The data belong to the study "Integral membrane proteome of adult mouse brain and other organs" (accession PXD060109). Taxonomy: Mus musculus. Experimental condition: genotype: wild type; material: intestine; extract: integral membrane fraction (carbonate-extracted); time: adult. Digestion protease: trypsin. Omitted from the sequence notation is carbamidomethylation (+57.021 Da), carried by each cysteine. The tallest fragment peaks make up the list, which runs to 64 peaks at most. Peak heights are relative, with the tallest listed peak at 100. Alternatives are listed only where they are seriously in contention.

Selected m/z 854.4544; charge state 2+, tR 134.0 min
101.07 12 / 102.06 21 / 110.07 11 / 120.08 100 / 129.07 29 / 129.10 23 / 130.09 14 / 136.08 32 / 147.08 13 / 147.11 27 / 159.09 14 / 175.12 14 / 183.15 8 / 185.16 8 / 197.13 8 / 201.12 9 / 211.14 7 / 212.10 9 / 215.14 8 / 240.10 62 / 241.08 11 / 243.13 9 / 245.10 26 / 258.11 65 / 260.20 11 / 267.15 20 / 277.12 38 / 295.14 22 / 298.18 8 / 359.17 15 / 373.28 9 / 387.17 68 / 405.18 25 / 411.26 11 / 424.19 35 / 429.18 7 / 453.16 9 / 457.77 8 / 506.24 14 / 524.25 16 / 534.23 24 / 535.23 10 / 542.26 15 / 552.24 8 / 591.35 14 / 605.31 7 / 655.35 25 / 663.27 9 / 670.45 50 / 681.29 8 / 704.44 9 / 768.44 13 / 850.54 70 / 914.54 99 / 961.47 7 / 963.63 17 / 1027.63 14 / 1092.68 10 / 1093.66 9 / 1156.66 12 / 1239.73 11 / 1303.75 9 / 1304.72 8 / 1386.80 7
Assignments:
m/z 147.11: y1+ +K
m/z 260.20: y2+ +L
m/z 373.28: y3+ +I
m/z 670.45: y6+ +PSI
m/z 914.54: y8+ +PM(ox)
m/z 457.77: y8++
m/z 1027.63: y9+ +I
m/z 1156.66: y10+ +E
m/z 1303.75: y11+ +F
m/z 258.11: b2+ +EQ
m/z 405.18: b3+ +F
m/z 552.24: b4+ +F
m/z 681.29: b5+ +E
m/z 129.10: y1-H2O+
m/z 130.09: y1-NH3+
m/z 850.54: y8-CH4SO+
m/z 963.63: y9-CH4SO+
m/z 1239.73: y11-CH4SO+
m/z 1386.80: y12-CH4SO+
m/z 240.10: b2-H2O+
m/z 241.08: b2-NH3+
m/z 387.17: b3-H2O+
m/z 534.23: b4-H2O+
m/z 663.27: b5-H2O+
m/z 102.06: a1+
m/z 524.25: a4+
m/z 183.15: IP-CO internal
m/z 201.12: SI internal
m/z 211.14: IP internal
m/z 215.14: EI-CO internal
m/z 243.13: EI internal
m/z 245.10: PM(ox) internal
m/z 267.15: FF-CO internal
m/z 277.12: FE internal
m/z 295.14: FF internal
m/z 298.18: PSI internal
m/z 411.26: PSII internal
m/z 424.19: FFE internal
m/z 429.18: PM(ox)PS internal
m/z 542.26: PM(ox)PSI internal
m/z 655.35: PM(ox)PSII internal
m/z 101.07: imm(Q)
m/z 120.08: imm(F)
Candidate: EQFFEIPM(ox)PSIILK
Reliability: 99%
Other contenders: nothing close
Chemical formula: C81H126N16O22S
Calculated mass: 1706.8953 Da
Backbone bonds with an ion: 9 of 13
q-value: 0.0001
From protein: Lysophospholipase D GDPD1 (Gdpd1, Q9CRY7)
Residues the ladder does not order: E1-Q2, P7-M8, P9-I11